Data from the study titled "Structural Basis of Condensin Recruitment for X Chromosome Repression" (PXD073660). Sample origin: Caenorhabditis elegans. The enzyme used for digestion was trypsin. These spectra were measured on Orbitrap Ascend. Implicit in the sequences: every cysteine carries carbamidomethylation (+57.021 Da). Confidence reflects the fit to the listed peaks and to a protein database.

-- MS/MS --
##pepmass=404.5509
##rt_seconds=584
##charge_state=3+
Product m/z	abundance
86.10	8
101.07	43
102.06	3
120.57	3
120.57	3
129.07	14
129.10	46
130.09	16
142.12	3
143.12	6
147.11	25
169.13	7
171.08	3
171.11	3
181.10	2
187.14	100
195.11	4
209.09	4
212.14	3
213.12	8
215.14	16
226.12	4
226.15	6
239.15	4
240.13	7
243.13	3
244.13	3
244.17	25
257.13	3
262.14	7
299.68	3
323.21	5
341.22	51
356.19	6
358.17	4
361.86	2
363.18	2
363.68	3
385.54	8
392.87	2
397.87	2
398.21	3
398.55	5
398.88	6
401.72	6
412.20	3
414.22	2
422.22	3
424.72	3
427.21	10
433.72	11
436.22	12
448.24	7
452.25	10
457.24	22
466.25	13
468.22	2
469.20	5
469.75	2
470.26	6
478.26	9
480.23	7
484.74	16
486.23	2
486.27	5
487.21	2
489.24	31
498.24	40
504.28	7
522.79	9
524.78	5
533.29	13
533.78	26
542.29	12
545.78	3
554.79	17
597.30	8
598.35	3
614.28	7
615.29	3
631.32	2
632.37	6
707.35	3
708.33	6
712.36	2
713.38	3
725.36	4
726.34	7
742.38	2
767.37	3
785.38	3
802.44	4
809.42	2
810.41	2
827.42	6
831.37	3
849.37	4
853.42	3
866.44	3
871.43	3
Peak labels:
147.11 y1 +K
244.17 y2 +P
341.22 y3 +P
171.11 y3 2+
470.26 y4 +E
598.35 y5 +K
299.68 y5 2+
713.38 y6 +D
827.42 y7 +N
414.22 y7 2+
478.26 y8 2+ +K
542.29 y9 2+ +Q
361.86 y9 3+
385.54 y10 3+ +A
129.07 b2 +GA
257.13 b3 +Q
742.38 b7
871.43 b8 +E
436.22 b8 2+
484.74 b9 2+ +P
129.10 y1-H2O
130.09 y1-NH3
226.15 y2-H2O
323.21 y3-H2O
452.25 y4-H2O
809.42 y7-H2O
469.75 y8-NH3 2+
533.29 y9-H2O 2+
533.78 y9-NH3 2+
725.36 b7-NH3
363.18 b7-NH3 2+
853.42 b8-H2O
427.21 b8-H2O 2+
101.07 a2
398.55 precursor-H2O 3+
398.88 precursor-NH3 3+
358.17 int(KND)
486.23 int(QKND)
486.27 int(KNDK)
487.21 int(NDKE)
102.06 imm(E)
Best candidate: GAQKNDKEPPK
Probability correct: 99%
Modified residues: none | Molecular formula: C51H86N16O18 | Monoisotopic mass: 1210.6306 Da | Error: +0.2 ppm | Matched intensity: 47% | Bonds covered: 10 of 10 | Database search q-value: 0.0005 | Source protein: Mitotic chromosome and X-chromosome-associated protein mix-1 (mix-1, Q09591) | Location: 1222-1232 | Protein's organism: Caenorhabditis elegans | Neutral mass: 1210.631 Da | Stretches of unproven order: none